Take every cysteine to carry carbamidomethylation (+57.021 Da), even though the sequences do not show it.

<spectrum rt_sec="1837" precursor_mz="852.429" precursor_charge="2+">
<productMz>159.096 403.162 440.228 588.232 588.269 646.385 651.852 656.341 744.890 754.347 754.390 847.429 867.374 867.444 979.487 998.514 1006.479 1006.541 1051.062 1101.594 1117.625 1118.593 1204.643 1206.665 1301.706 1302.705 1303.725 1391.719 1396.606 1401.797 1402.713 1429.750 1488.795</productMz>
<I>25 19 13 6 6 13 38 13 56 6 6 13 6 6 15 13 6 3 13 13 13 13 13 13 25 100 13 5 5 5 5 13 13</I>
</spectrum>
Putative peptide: SEWPSLTQELIDTGK - 90%
Calculated mass: 1702.8414 Da | Backbone bonds with an ion: 4 of 14 | Neutral mass: 1702.843 Da
Ion assignments: 159.096 is W immonium | 403.162 is b3 | 646.385 is y6 | 1117.625 is y10 | 1204.643 is y11 | 1301.706 is y12

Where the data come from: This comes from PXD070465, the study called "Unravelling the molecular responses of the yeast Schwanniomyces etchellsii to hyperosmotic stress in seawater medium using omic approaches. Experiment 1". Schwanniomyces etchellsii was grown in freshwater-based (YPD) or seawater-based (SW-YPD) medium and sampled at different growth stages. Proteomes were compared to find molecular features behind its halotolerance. Experimental condition: organism: Schwanniomyces etchellsii; strain: CECT 11406; material: yeast cells. The digestion used trypsin. Spectra were acquired on TripleTOF 6600+.